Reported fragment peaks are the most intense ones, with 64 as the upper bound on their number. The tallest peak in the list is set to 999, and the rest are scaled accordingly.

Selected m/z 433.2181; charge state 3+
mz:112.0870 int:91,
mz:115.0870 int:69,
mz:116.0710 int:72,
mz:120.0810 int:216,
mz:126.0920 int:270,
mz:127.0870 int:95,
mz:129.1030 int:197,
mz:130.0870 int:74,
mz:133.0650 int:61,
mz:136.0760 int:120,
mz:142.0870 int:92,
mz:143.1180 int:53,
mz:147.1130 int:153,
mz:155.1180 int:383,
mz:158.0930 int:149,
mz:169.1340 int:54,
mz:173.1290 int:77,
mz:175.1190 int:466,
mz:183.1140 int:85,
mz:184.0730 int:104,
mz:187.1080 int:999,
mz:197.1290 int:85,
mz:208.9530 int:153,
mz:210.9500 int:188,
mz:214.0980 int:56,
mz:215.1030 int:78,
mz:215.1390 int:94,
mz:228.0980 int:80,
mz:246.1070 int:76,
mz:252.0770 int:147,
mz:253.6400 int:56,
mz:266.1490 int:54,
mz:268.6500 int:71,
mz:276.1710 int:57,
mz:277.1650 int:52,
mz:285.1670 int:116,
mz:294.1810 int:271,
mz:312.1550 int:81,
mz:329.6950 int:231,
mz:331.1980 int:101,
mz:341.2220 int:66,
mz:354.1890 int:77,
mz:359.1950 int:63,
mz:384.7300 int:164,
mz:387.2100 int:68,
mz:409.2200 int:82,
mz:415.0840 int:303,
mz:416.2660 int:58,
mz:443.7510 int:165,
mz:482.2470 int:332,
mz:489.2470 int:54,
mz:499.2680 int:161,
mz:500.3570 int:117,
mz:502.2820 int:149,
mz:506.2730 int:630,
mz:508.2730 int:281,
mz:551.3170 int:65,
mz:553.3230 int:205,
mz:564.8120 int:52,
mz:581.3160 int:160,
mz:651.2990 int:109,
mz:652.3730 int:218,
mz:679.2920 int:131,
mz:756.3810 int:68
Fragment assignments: 175.1190 [y1 +R], 409.2200 [y3 +SF], 506.2730 [y4 +P], 253.6400 [y4++], 285.1670 [b2 +RQ], 679.2920 [b5 +S[+79.9663]QV], 158.0930 [y1-NH3], 489.2470 [y4-NH3], 354.1890 [b3-H3PO4], 482.2470 [b4-H3PO4], 581.3160 [b5-H3PO4], 651.2990 [a5], 112.0870 [immonium R-NH3], 120.0810 [immonium F]
Call: RQS[+79.9663]QVIPSFR
Posterior probability: 0.99
Modifications: phosphorylation on S3 | Molecular formula: C53H89N18O18P | Calculated mass: 1296.6340 Da | Matched intensity: 28% | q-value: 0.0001 | Protein match: SAM and PH domain-containing protein (ham-9, Q7S041)

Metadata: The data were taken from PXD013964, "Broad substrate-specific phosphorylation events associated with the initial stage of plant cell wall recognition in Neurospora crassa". The sample is from Neurospora crassa. Recorded for this sample: strain: FGSC 2489; genotype: wild type; medium: Vogel's salts, pre-grown on 2% sucrose; treatment: glucomannodextrins; dose: 2 mM; time: 2 minute; extract: IMAC phosphopeptide enrichment. The peptides result from digestion with trypsin. The instrument was Q Exactive.